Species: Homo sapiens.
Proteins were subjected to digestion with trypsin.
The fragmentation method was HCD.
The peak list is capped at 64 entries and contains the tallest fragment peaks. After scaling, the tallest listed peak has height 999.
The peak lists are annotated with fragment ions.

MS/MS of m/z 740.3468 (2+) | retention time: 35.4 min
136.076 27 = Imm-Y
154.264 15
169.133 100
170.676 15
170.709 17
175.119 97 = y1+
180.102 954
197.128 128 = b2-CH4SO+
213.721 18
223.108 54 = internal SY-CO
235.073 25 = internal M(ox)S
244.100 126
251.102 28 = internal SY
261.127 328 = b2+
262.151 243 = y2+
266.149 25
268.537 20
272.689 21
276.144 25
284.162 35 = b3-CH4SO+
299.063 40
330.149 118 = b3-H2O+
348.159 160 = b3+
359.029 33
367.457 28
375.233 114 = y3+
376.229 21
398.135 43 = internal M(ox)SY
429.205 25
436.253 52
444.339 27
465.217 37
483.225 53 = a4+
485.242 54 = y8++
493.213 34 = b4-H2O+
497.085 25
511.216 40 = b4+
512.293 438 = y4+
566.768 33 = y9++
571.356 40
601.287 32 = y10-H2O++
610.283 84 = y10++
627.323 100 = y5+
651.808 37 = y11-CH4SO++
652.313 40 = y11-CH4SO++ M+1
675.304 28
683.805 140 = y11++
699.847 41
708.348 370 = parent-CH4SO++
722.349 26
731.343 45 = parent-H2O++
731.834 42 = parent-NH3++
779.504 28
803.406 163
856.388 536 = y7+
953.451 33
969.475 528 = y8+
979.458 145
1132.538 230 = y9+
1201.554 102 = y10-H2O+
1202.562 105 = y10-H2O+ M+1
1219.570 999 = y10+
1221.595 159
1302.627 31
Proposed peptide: LM(ox)SYLDNDHLSR [confident, 99%]
Mods: oxidation on M2; Elemental formula: C62H98N18O22S; Mass error: -2.2 ppm; Share of listed intensity explained: 70%; Taxon: Homo sapiens